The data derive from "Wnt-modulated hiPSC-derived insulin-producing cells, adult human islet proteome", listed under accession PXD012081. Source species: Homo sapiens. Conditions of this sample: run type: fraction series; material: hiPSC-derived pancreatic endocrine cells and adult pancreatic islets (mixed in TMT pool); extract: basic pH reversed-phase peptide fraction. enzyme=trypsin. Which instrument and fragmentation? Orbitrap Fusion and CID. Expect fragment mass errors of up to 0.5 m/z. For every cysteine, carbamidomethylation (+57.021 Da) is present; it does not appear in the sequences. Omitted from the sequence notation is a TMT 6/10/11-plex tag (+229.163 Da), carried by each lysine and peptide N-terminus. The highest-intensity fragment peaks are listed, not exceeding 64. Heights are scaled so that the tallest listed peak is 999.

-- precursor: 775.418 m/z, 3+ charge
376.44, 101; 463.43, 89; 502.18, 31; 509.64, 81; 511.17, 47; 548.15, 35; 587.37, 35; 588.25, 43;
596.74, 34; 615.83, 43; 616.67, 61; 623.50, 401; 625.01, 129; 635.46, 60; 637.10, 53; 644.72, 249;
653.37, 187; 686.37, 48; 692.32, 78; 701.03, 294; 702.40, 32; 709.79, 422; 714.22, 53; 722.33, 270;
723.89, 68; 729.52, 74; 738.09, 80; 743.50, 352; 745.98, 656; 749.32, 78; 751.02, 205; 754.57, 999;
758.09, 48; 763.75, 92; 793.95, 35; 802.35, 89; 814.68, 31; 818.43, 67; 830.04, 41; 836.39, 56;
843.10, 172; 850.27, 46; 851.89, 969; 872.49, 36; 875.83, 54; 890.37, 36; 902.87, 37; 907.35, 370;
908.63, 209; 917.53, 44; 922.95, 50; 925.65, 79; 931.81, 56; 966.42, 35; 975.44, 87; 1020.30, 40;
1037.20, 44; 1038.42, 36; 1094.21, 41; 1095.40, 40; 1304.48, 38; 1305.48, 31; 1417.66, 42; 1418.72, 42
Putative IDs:
* VFDGTSSNGPLLGQVCSK (0.99)
Chemical formula: C95[13C]8H168N24[15N]2O32S; Backbone bonds with an ion: 10 of 17; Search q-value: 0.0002; Precursor neutral mass: 2323.232 Da
Labelled peaks:
| m/z | ion |
|---|---|
| 851.89 | b15(2+) |
| 709.79 | b12(2+) |
| 623.50 | y3 |
| 907.35 | y6 |
| 722.33 | y4 |
| 644.72 | y10(2+) |
| 376.44 | y1 |
| 463.43 | y2 |
| 802.35 | b14(2+) |
| 975.44 | b17(2+) |
| 738.09 | b13(2+) |
| 749.32 | b5 |
| 818.43 | b6-H2O |
| 836.39 | b6 |
| 615.83 | y9(2+) |
| 1417.66 | b12 |
| 1418.72 | b12 iso1 |